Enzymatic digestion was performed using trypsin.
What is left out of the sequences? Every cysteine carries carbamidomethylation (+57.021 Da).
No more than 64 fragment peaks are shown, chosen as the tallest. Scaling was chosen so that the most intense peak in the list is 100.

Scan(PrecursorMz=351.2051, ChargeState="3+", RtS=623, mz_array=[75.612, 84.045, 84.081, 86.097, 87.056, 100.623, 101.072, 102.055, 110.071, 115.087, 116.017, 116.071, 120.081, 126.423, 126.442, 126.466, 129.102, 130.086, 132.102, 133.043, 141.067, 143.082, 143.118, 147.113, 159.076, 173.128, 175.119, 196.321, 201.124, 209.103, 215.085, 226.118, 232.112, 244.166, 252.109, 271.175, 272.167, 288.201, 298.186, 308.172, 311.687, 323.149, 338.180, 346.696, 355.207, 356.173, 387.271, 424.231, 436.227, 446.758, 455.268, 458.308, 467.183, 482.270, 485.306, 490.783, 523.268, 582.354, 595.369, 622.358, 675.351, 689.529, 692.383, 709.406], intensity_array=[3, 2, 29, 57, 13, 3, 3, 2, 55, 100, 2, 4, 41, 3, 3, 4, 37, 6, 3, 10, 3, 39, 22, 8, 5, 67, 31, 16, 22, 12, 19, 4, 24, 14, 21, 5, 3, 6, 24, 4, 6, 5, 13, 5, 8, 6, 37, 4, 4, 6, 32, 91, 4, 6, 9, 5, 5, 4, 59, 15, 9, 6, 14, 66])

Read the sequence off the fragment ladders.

In neutral form, the 3+ precursor at m/z 351.2051 has a mass of 1050.593 Da.

y ladder, starting at 19.018 for water plus a proton, read from the C-terminus:
y1 175.119: +156.101 = R
y2 288.201: +113.082 = L/I
y3 387.271: +99.070 = V
y4 458.308: +71.037 = A
y5 595.369: +137.061 = H
y6 709.406: +114.037 = N
Mass difference, last y ion to MH+: 342.19 = a gap that could be R + W

Sequence with mass gaps: [342.19 Da]NHAVLR. Any L could be I.

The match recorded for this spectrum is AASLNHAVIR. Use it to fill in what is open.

The gap of 342.19 is AASL, calculated 342.190.
The peptide's calculated mass is 1050.593 Da.

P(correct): 0.99
Peak annotations: {"a2+": 115.087, "y4+": 458.308, "int. SL-CO": 173.128, "y6+": 709.406, "y5+": 595.369, "imm L/I": 86.097, "imm H": 110.071, "b2+": 143.082, "y3+": 387.271, "y8++": 455.268, "y1+": 175.119, "y5++": 298.186, "int. SL": 201.124, "int. NH": 252.109, "y6-NH3+": 692.383, "imm N": 87.056, "int. HA": 209.103, "y6++": 355.207, "y8-NH3++": 446.758, "y2+": 288.201, "y9-NH3++": 482.270, "int. AS": 159.076, "y9++": 490.783, "y6-NH3++": 346.696, "y2-NH3+": 271.175, "int. LNHA": 436.227, "int. HAV": 308.172, "int. AS-H2O": 141.067}